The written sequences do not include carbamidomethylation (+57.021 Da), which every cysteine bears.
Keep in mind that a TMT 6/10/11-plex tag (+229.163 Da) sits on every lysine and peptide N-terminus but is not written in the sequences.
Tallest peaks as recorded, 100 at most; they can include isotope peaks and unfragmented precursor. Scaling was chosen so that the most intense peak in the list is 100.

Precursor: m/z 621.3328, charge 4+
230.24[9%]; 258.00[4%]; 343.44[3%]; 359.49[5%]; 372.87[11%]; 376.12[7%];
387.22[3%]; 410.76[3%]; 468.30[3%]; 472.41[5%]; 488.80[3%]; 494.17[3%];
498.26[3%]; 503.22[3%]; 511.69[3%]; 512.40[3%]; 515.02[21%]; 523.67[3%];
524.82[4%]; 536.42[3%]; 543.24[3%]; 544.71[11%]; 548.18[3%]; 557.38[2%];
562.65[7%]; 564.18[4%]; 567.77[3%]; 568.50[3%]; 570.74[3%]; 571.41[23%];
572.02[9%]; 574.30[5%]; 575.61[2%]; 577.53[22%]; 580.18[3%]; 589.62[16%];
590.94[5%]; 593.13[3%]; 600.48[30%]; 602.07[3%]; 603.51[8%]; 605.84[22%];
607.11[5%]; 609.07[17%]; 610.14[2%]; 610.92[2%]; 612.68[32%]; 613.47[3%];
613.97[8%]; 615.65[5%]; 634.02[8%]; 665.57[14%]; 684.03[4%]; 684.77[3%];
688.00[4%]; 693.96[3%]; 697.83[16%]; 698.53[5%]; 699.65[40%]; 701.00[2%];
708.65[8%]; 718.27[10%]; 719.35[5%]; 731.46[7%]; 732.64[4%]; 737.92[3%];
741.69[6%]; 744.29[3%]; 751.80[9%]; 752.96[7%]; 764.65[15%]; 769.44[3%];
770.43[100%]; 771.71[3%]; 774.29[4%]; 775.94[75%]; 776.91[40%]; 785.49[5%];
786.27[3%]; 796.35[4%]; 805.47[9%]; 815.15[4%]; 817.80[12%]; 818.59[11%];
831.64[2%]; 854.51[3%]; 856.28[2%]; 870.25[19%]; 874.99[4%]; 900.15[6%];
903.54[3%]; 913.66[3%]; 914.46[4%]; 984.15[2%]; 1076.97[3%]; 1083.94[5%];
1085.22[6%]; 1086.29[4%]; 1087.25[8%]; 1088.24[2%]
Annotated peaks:
372.87 → y4++
387.22 → y3
544.71 → y7++
577.53 → b8++
609.07 → y8++
665.57 → y9++
697.83 → b10++
699.65 → b14+++
718.27 → b4-NH3
719.35 → b4-NH3 isotope
770.43 → b16+++
805.47 → b12++
817.80 → y12++
870.25 → b13++
Candidate peptides:
* ERYGISSMIQSQEKPDR: 99%
Mods: only the fixed ones; Precursor mass error: -1.2 ppm; Explained intensity: 33%; Backbone bonds with an ion: 8 of 16; Source protein: Aspartate--tRNA ligase, cytoplasmic (Dars1, Q922B2); Residues: 27-43; Measured neutral mass: 2481.302 Da

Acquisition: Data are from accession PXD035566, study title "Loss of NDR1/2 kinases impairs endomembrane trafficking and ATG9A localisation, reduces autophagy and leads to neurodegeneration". Sample from Mus musculus. Conditions of this sample: strain: C57BL/6J background; material: hippocampus; time: postnatal day 20; extract: total proteome (phospho-enrichment flow-through), high-pH reversed-phase fraction; tmt mix: 5 control and 5 Ndr1/2 double knockout hippocampi; fraction: high-pH fraction 4. The protease here was trypsin. The fragmentation method was CID, and the measurements were made on Orbitrap Eclipse. Low-resolution MS/MS; allow 0.5 m/z on fragment masses.